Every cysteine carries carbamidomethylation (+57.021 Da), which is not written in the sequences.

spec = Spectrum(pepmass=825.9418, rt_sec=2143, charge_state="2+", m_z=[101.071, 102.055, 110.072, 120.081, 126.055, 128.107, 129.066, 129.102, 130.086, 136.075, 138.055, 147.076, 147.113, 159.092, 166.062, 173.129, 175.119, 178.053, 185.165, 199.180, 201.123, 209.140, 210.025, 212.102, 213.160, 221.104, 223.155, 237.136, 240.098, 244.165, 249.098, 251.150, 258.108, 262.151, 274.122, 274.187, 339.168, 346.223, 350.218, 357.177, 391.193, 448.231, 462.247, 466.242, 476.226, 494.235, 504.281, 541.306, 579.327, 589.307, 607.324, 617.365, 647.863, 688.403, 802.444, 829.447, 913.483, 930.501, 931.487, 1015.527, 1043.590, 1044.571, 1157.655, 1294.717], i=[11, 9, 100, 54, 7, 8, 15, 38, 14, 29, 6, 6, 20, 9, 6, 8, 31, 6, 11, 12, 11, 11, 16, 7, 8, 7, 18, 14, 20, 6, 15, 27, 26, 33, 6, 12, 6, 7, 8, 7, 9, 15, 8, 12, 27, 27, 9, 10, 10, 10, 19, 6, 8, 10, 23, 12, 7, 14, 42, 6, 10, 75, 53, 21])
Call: EQVHLIQ(deam)NAIIESR, near certain
Modifications: deamidation on Q7
Calculated monoisotopic mass: 1649.8737 Da
Precursor error: -2.8 ppm
Explained intensity: 62%
Bond coverage: 12 of 13
Protein match: Izumo sperm-egg fusion protein 4 (IZUMO4, Q1ZYL8)
Measured neutral mass: 1649.869 Da
Labelled peaks: imm Q at 101.071 | a1 at 102.055 | imm H at 110.072 | y1 at 175.119 | int(VH-CO) at 209.140 | int(HL-CO) at 223.155 | int(VH) at 237.136 | b2-H2O at 240.098 | int(HL) at 251.150 | b2 at 258.108 | y2 at 262.151 | b3-H2O at 339.168 | int(VHL) at 350.218 | b3 at 357.177 | y3 at 391.193 | y8²⁺ at 466.242 | b4-H2O at 476.226 | b4 at 494.235 | y4 at 504.281 | y10²⁺ at 579.327 | b5-H2O at 589.307 | b5 at 607.324 | y5 at 617.365 | y11²⁺ at 647.863 | y6 at 688.403 | y7 at 802.444 | y8-H2O at 913.483 | y8 at 931.487 | y9 at 1044.571 | y10 at 1157.655 | y11 at 1294.717

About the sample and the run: The biological material was derived from Homo sapiens. Experimental condition: material: ejaculated spermatozoa. The peptides come from proteins digested with trypsin. Ions fragmented via HCD.